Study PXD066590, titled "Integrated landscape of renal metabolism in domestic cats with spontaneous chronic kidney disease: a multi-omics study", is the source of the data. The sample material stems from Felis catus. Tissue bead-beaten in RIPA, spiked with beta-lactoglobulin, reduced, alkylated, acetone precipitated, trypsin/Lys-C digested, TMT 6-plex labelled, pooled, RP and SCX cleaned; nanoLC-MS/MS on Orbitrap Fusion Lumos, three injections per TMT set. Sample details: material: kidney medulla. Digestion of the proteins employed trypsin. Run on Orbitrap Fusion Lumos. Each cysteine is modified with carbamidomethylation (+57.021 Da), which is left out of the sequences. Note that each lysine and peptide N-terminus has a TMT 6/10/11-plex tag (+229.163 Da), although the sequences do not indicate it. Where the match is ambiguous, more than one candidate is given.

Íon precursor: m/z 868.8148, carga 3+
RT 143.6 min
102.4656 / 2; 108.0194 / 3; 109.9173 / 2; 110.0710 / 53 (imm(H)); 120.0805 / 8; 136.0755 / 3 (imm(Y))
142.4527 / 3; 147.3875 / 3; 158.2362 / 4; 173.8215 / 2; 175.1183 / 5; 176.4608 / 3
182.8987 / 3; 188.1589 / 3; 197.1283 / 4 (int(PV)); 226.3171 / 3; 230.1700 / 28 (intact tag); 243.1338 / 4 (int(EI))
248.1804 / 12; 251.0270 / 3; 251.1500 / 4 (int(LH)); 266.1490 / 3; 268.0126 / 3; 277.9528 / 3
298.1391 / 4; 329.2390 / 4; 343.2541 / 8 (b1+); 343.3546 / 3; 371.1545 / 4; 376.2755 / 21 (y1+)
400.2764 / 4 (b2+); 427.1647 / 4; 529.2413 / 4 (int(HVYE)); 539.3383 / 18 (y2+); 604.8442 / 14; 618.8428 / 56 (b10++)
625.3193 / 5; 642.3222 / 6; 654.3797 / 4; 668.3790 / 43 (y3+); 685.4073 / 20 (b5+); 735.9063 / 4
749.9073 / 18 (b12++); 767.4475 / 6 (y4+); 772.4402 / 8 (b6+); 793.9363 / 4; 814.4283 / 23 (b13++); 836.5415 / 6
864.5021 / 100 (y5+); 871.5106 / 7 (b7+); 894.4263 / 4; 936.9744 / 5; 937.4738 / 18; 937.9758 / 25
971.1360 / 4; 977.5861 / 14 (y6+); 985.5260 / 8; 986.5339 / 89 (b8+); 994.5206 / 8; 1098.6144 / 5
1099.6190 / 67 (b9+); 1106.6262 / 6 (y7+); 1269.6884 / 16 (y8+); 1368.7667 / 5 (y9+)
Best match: LGLGDSVDLHVYEIPVEYK
Reliability: near certain, 99%
Lower-ranked matches: n/a
Modifications: only the fixed ones
Chemical formula: C115[13C]8H192N24[15N]2O35
Source protein: Pyroglutamyl-peptidase I (PGPEP1, A0ABI7YPP7)
Residues: 24-42
Protein's organism: Felis catus